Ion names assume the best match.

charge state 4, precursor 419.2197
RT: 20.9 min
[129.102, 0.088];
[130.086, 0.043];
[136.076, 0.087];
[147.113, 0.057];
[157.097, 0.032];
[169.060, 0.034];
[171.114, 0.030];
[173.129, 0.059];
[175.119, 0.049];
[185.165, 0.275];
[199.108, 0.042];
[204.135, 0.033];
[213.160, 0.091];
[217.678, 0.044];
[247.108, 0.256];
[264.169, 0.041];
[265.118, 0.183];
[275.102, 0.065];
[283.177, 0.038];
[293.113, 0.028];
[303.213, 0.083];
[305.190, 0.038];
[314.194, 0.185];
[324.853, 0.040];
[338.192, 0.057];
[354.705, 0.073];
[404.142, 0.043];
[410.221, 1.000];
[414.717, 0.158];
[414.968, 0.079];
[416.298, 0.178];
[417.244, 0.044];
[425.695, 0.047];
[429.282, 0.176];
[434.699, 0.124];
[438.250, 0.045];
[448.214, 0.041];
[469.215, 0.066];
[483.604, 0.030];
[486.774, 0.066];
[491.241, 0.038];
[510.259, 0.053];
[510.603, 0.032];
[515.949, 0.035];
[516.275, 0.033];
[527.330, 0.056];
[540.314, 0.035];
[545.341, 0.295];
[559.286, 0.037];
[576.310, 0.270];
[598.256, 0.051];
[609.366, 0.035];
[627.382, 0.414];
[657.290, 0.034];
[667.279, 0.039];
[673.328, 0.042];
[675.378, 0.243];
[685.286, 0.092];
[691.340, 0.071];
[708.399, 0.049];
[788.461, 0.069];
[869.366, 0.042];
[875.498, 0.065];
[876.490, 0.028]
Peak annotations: 147.113: y1, 204.135: y2, 576.310: y5, 675.378: y6, 338.192: y6++, 788.461: y7, 875.498: y8, 438.250: y8++, 486.774: y9++, 324.853: y9+++, 129.102: y1-H2O, 130.086: y1-NH3, 559.286: y5-NH3, 169.060: b2-NH3, 469.215: b5-NH3, 598.256: b6-NH3, 685.286: b7-NH3, 869.366: b9-NH3, 434.699: b9-H2O++, 491.241: b10-H2O++, 414.717: parent-H2O++++, 414.968: parent-NH3++++
Top hit: QGSGRESPSLVSREGK (90%)
Modified residues: none
Elemental formula: C67H116N24O26
Theoretical neutral mass: 1672.8493 Da
Error: +0.3 ppm
Explained intensity: 28%
Bond coverage: 7 of 15
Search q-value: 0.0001
Neutral mass: 1672.850 Da

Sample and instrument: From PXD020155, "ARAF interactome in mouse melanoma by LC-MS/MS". Organism of origin: Mus musculus. Recorded for this sample: strain: NRAS-mutated mouse melanoma cells; material: cultured melanoma cells; medium: HAM F-12 with 10% fetal bovine serum; extract: anti-ARAF immunoprecipitation, on-bead tryptic digest. The digestion used trypsin. Peptides were fragmented with HCD and the spectra were recorded on Q Exactive HF-X.